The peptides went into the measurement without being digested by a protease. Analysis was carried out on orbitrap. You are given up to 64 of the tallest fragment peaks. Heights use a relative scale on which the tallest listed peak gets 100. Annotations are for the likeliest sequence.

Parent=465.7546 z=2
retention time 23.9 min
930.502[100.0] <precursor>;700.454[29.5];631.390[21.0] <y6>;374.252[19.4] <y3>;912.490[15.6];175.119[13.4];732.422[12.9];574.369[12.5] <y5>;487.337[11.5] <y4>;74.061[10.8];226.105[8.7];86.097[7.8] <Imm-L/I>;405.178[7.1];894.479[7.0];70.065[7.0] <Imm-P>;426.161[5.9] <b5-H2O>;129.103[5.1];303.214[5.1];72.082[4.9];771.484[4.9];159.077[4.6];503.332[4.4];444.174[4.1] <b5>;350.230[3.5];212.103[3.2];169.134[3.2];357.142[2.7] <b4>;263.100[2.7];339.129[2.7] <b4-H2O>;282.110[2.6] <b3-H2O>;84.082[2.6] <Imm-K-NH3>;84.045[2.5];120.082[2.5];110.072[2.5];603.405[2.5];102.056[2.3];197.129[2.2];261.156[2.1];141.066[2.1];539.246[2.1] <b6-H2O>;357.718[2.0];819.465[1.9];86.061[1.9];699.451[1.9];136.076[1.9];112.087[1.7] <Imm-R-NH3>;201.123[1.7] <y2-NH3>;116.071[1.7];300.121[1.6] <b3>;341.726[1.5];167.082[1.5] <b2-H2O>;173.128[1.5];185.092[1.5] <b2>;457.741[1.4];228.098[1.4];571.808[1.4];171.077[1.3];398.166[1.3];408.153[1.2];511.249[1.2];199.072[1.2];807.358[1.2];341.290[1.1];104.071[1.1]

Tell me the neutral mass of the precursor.
From (m/z − 1.00728) × 2 we get 929.495 Da.

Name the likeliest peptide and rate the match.
SPDGSIRKA
Probability correct: 0.95

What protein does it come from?
Voltage-gated potassium channel KCNC3 (KCNC3, Q14003), residues 716 to 724.

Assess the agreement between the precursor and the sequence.
Compared with the calculated m/z (465.7538), the error amounts to +1.7 ppm.